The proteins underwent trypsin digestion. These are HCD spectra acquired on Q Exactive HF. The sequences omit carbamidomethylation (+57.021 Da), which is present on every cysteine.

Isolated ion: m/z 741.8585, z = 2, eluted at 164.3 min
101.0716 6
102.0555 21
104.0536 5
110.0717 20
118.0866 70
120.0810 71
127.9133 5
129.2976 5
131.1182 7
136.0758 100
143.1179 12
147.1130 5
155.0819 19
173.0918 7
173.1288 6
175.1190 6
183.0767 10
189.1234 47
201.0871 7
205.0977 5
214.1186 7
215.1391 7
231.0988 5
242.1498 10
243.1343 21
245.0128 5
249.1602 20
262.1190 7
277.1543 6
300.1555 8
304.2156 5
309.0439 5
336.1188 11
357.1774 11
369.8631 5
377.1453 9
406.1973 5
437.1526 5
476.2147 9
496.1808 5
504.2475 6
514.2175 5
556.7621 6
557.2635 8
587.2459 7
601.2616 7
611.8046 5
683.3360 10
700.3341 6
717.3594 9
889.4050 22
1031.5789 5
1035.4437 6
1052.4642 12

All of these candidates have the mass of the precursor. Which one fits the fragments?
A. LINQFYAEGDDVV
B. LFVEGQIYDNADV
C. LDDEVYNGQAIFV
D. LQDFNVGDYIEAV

Best fit: D
Number of matched b and y ions: 1 for A, 1 for B, 1 for C and 8 for D.

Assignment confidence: 99%
Peak annotations:
imm(Q)	101.07
imm(E)	102.06
y1	118.09
imm(F)	120.08
imm(Y)	136.08
internal-EA-CO	173.09
internal-EA-H2O	183.08
y2	189.12
internal-EA	201.09
internal-NV	214.12
internal-IE-CO	215.14
b2	242.15
internal-IE	243.13
internal-YI-CO	249.16
internal-FN	262.12
internal-YI	277.15
y3-H2O	300.16
internal-GDY	336.12
b3	357.18
internal-DFN	377.15
internal-YIE	406.20
internal-DFNV	476.21
b4	504.25
b5-NH3	601.26
b6-NH3	700.33
b6	717.36
b8	889.41
b9-NH3	1035.44
b9	1052.46